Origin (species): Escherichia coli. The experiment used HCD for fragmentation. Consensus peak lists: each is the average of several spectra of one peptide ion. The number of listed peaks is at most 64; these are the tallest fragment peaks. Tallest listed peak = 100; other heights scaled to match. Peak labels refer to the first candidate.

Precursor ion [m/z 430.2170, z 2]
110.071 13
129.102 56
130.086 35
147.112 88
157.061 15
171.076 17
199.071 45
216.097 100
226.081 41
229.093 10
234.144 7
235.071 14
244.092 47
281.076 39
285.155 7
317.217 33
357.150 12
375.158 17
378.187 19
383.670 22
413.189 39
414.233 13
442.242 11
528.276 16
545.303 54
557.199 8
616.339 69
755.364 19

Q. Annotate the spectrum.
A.
129.102  y1-H2O
130.086  y1-NH3
147.112  y1
216.097  a2
226.081  b2-H2O
229.093  int(NN)
244.092  b2
285.155  int(NGL)
317.217  y3
357.150  int(ANNG)
414.233  y4-NH3
528.276  y5-NH3
545.303  y5
616.339  y6

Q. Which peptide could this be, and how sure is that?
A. NEANNGLK [high]